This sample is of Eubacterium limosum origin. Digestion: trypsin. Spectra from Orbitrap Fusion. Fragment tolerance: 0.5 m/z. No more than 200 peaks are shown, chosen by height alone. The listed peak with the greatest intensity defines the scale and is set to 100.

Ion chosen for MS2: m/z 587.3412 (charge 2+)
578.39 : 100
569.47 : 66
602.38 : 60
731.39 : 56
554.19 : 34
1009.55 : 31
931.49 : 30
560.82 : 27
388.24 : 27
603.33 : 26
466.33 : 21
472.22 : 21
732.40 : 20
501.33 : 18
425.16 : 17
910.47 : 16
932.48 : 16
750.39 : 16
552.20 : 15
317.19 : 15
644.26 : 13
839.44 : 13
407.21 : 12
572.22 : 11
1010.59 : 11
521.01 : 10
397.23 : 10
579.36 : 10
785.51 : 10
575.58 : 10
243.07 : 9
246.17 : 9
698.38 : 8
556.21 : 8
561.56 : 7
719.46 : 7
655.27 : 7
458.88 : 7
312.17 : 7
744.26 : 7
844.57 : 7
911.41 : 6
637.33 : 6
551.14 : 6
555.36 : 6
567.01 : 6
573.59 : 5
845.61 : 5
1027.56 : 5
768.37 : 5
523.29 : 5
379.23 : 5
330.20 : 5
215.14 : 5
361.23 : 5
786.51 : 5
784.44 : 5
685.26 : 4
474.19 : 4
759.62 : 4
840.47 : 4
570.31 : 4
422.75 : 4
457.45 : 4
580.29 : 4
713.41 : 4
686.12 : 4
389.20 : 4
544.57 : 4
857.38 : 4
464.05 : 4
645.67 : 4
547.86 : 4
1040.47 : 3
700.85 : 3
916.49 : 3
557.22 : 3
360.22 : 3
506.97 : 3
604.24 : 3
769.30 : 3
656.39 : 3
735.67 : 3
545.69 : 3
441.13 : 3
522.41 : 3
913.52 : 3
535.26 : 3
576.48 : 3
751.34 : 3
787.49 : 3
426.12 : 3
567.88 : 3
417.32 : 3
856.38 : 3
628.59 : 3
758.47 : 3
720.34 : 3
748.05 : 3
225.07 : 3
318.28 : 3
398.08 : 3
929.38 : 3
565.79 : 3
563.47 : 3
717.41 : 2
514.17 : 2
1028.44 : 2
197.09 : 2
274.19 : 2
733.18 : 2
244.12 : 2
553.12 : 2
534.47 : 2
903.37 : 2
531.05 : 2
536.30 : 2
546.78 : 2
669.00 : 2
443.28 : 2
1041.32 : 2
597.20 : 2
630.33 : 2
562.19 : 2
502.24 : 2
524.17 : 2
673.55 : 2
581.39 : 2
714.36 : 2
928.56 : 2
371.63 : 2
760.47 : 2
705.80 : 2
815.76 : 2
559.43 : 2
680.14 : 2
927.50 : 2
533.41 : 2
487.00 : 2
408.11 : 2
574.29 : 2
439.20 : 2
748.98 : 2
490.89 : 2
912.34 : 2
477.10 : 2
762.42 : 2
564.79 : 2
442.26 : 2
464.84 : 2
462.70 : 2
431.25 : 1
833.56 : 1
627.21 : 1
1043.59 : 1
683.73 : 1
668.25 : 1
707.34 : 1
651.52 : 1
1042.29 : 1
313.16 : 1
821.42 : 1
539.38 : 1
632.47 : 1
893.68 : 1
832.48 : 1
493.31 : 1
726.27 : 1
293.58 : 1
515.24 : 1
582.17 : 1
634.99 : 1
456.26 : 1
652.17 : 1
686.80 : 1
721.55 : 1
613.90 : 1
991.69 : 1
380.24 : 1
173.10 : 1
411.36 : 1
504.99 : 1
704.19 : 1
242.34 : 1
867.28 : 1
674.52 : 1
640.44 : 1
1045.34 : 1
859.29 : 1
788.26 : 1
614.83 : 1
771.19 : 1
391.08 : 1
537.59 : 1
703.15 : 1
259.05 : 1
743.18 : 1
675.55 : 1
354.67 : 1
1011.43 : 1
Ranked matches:
* ELSLETLAAVK, probability 0.99
Chemical formula: C52H92N12O18; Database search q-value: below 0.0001; Protein: UDP-N-acetylglucosamine--N-acetylmuramyl-(pentapeptide) pyrophosphoryl-undecaprenol N-acetylglucosamine transferase (murG, A0AAC9W4V4); Organism: Eubacterium limosum; Precursor neutral mass: 1172.668 Da; Order not fixed by the main ion series: E1-L2, V10-K11
Ions assigned: [(578.39, "p-H2O 2+"), (602.38, "y6"), (731.39, "y7"), (554.19, "b5-H2O"), (1009.55, "b10-H2O"), (931.49, "y9"), (388.24, "y4"), (603.33, "y6 isotope"), (466.33, "y9 2+"), (732.40, "y7 isotope"), (501.33, "y5"), (425.16, "b4-H2O"), (910.47, "b9-H2O"), (932.48, "y9 isotope"), (317.19, "y3"), (839.44, "b8-H2O"), (572.22, "b5"), (1010.59, "b10-H2O isotope"), (243.07, "b2"), (246.17, "y2"), (655.27, "b6-H2O"), (312.17, "b3-H2O"), (844.57, "y8"), (911.41, "b9-H2O isotope"), (555.36, "b5-H2O isotope"), (768.37, "b7-H2O"), (330.20, "b3"), (215.14, "a2"), (840.47, "b8-H2O isotope"), (713.41, "y7-H2O"), (389.20, "y4 isotope"), (857.38, "b8"), (769.30, "b7-H2O isotope"), (656.39, "b6-H2O isotope"), (913.52, "y9-H2O"), (426.12, "b4-H2O isotope"), (225.07, "b2-H2O"), (443.28, "b4"), (502.24, "y5 isotope")]